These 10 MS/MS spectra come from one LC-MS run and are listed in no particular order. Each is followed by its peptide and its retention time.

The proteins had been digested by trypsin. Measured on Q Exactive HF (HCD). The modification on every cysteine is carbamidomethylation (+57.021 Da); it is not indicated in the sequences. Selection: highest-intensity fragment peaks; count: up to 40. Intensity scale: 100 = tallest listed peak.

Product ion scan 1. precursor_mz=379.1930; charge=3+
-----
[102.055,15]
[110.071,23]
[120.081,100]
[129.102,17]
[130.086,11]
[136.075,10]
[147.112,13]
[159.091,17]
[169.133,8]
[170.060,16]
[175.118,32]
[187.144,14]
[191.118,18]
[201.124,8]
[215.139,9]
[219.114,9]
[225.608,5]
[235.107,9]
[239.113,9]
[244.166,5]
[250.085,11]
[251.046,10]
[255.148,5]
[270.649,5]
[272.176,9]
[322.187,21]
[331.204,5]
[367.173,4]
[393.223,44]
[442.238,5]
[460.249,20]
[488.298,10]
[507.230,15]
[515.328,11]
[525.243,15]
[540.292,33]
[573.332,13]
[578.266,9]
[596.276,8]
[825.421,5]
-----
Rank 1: HTGATGAFAFR
ID confidence: secure, 99%
Peak assignments: 120.081 immonium F, 393.223 y3, 540.292 y4, 175.118 y1, 110.071 immonium H, 322.187 y2, 191.118 int. AF-CO, 507.230 b6-H2O, 525.243 b6, 219.114 int. AF, 578.266 b7-H2O, 239.113 b2, 596.276 b7, 225.608 b5-H2O^2, 270.649 y4^2, 367.173 b4
Eluted at 58.4 min

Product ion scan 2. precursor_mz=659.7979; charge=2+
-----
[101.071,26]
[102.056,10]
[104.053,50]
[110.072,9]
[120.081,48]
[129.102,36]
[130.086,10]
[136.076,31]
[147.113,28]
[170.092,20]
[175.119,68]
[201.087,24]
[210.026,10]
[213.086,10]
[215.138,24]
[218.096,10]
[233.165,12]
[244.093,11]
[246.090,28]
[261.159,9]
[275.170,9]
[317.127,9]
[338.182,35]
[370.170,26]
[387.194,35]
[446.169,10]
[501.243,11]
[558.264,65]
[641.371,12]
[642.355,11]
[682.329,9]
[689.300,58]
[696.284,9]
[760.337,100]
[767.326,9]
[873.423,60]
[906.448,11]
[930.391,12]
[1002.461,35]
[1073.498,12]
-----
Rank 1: GGMAELAMGNPDR
ID confidence: secure, 99%
Peak assignments: 760.337 y7, 175.119 y1, 558.264 y5, 873.423 y8, 689.300 y6, 104.053 immonium M, 1002.461 y9, 387.194 y3, 246.090 b3, 370.170 y3-NH3, 201.087 int. AE, 1073.498 y10, 501.243 y4, 213.086 int. PD, 218.096 a3, 446.169 b5, 102.056 immonium E, 317.127 b4
Eluted at 70.2 min

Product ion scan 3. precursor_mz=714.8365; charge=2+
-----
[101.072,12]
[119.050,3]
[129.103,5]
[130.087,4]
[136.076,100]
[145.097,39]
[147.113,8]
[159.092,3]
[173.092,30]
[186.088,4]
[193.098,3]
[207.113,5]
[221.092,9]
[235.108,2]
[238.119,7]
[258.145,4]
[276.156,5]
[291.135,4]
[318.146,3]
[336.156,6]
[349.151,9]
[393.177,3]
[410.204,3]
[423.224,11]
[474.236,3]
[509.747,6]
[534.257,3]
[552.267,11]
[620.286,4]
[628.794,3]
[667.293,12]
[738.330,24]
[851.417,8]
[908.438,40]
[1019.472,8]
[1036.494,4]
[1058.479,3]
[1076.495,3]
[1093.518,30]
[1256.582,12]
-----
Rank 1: TAYGQGLADEFEK
ID confidence: secure, 99%
Peak assignments: 136.076 immonium Y, 908.438 y8, 145.097 a2, 1093.518 y10, 173.092 b2, 738.330 y6, 101.072 immonium Q, 667.293 y5, 1256.582 y11, 552.267 y4, 423.224 y3, 349.151 int. YGQ, 221.092 int. YG, 1019.472 y9-NH3, 851.417 y7, 147.113 y1, 336.156 b3, 509.747 y9-H2O^2, 276.156 y2, 207.113 int. AY-CO, 129.103 y1-H2O, 620.286 y11-NH3^2, 186.088 int. GQ, 130.087 y1-NH3, 258.145 y2-H2O, 1036.494 y9, 1076.495 y10-NH3, 318.146 b3-H2O, 534.257 y4-H2O, 628.794 y11^2, 193.098 int. YG-CO, 393.177 b4, 235.108 int. AY
Eluted at 80.4 min

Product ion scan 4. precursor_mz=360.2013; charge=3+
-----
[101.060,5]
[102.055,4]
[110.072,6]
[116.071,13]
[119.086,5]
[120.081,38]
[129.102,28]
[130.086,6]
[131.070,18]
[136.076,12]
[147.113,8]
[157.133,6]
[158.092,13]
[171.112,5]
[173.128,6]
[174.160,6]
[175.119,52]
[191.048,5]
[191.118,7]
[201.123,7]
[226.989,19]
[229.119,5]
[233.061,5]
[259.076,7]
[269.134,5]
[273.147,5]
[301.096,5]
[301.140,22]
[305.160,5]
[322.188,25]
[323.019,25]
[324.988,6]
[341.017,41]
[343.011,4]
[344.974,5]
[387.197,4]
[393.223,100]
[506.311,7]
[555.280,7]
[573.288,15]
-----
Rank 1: KLDESIAFR
ID confidence: secure, 99%
Peak assignments: 393.223 y3, 175.119 y1, 120.081 immonium F, 322.188 y2, 573.288 b5, 158.092 y1-NH3, 201.123 int. SI, 555.280 b5-H2O, 506.311 y4, 173.128 int. SI-CO, 229.119 int. LD, 305.160 y2-NH3, 102.055 immonium E
Eluted at 65.2 min

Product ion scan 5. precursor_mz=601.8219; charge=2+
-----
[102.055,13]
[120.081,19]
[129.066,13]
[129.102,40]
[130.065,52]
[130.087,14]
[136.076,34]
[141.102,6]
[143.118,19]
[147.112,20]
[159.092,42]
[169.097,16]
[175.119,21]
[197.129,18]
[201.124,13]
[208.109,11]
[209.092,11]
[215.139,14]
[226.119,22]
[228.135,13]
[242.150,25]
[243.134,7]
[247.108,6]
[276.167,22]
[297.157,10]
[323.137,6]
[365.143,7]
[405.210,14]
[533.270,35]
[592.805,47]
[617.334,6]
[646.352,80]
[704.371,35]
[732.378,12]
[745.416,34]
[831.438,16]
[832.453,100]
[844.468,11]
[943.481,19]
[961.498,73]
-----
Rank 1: AGIESVLQETR
ID confidence: secure, 99%
Peak assignments: 832.453 y7, 646.352 y5, 961.498 y8, 533.270 y4, 745.416 y6, 242.150 b3, 276.167 y2, 175.119 y1, 943.481 y8-H2O, 405.210 y3, 215.139 int. IE-CO, 102.055 immonium E, 129.066 b2, 243.134 int. IE
Eluted at 85.8 min

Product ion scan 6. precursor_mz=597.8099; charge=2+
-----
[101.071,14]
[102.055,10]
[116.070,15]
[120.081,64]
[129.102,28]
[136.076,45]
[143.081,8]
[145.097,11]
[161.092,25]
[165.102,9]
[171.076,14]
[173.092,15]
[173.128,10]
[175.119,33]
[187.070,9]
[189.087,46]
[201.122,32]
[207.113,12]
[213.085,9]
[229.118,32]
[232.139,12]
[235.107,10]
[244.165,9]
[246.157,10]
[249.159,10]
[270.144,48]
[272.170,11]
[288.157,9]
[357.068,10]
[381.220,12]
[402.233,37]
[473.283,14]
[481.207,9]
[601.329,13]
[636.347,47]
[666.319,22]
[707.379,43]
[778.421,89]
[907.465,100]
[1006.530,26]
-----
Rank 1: STVEAAYNIAR
ID confidence: secure, 99%
Peak assignments: 907.465 y8, 778.421 y7, 270.144 b3-H2O, 636.347 y5, 189.087 b2, 136.076 immonium Y, 707.379 y6, 175.119 y1, 201.122 int. TV, 229.118 int. VE, 1006.530 y9, 161.092 a2, 473.283 y4, 171.076 b2-H2O, 207.113 int. AY-CO, 246.157 y2, 102.055 immonium E, 235.107 int. AY, 173.128 int. TV-CO, 288.157 b3, 143.081 int. AA
Eluted at 57.9 min

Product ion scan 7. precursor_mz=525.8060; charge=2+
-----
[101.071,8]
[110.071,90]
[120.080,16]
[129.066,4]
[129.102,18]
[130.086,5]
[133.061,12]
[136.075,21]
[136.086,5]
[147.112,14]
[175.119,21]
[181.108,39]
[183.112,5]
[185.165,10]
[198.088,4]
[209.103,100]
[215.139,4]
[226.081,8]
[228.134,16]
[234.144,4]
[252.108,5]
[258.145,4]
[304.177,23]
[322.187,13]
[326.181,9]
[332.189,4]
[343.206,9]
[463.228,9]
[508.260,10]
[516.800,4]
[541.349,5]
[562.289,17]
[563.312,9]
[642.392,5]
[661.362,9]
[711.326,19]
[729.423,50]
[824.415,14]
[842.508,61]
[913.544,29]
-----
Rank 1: HAISTVVPAR
ID confidence: secure, 99%
Peak assignments: 209.103 b2, 110.071 immonium H, 842.508 y8, 729.423 y7, 181.108 a2, 913.544 y9, 304.177 b3-H2O, 175.119 y1, 322.187 b3, 326.181 y3-NH3, 343.206 y3, 541.349 y5, 642.392 y6, 516.800 prec-H2O^2
Eluted at 40.0 min

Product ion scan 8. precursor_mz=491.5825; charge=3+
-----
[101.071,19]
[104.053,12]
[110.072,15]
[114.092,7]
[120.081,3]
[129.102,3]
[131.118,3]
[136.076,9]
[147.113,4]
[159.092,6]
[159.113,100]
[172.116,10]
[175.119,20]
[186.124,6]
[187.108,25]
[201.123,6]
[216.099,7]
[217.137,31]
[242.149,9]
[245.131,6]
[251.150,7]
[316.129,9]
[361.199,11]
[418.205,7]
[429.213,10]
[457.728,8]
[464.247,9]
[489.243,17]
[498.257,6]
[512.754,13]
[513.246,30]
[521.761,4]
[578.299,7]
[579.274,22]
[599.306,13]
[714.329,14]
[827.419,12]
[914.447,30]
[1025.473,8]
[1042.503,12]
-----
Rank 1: SVMLQSLDTHWR
ID confidence: secure, 99%
Peak assignments: 159.113 a2, 217.137 int. ML-CO, 513.246 y8-NH3^2, 914.447 y7, 187.108 b2, 175.119 y1, 101.071 immonium Q, 110.072 immonium H, 714.329 y5, 599.306 y4, 512.754 y8-H2O^2, 104.053 immonium M, 827.419 y6, 1042.503 y8, 361.199 y2, 242.149 int. LQ, 457.728 y7^2, 1025.473 y8-NH3, 578.299 y9^2, 216.099 int. QS, 159.092 immonium W, 498.257 y3, 245.131 int. ML, 201.123 int. SL, 521.761 y8^2
Eluted at 99.6 min

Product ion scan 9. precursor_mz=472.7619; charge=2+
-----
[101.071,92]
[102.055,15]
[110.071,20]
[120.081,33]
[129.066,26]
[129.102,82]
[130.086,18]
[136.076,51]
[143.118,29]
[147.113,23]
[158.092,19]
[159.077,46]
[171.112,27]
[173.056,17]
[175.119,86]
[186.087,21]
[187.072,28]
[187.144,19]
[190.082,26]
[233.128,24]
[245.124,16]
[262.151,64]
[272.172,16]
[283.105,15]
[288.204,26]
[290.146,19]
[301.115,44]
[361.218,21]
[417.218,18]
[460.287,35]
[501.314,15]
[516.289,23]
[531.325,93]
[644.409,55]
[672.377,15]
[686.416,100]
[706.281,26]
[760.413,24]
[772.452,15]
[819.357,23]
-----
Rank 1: DGQLAVVSR
ID confidence: secure, 99%
Peak assignments: 531.325 y5, 101.071 immonium Q, 175.119 y1, 262.151 y2, 644.409 y6, 301.115 b3, 460.287 y4, 361.218 y3, 158.092 y1-NH3, 173.056 b2, 245.124 y2-NH3, 283.105 b3-H2O
Eluted at 41.5 min

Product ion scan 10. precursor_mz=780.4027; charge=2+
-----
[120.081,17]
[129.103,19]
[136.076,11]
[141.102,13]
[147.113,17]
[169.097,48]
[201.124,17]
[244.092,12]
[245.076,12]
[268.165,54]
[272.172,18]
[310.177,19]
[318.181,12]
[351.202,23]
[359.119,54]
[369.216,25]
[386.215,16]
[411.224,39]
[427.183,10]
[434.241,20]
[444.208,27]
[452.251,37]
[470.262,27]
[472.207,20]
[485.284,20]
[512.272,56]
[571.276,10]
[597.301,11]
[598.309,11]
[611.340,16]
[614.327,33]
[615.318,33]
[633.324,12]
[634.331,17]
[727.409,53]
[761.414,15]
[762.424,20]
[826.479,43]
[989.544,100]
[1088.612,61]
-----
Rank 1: GGEDIVYVLEVNPR
ID confidence: probable, 90%
Peak assignments: 989.544 y8, 1088.612 y9, 359.119 b4, 727.409 y6, 826.479 y7, 614.327 y5, 444.208 a5, 472.207 b5, 485.284 y4, 272.172 y2, 386.215 y3, 244.092 b3, 245.076 int. ED, 136.076 immonium Y, 597.301 y5-NH3, 571.276 b6
Eluted at 117.9 min